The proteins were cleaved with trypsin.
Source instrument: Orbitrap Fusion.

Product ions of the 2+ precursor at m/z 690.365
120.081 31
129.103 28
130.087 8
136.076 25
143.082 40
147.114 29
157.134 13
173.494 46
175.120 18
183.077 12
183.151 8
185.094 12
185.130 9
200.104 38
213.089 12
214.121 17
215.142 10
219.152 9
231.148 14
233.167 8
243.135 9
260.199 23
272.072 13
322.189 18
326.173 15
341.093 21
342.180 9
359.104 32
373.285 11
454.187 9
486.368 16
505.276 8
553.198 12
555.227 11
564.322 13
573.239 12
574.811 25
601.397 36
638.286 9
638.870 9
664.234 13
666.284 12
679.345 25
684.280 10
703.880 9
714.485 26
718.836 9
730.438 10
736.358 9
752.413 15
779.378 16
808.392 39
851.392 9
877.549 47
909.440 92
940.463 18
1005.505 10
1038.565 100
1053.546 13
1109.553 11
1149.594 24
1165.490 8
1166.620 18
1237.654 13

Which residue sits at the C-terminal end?
K, that is, lysine.

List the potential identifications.
AAAQC(+58.01)YIDLIIK
Confidence: 99%

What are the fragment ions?
- y1-H2O, 129.103
- y1-NH3, 130.087
- immonium Y, 136.076
- b2, 143.082
- y1, 147.114
- b3, 214.121
- y2, 260.199
- b4, 342.180
- y3, 373.285
- y4, 486.368
- int(C(+58.01)YID), 553.198
- y9-H2O(2+), 574.811
- y5, 601.397
- y6, 714.485
- y7, 877.549
- y8, 1038.565
- y9-NH3, 1149.594
- y9, 1166.620
- y10, 1237.654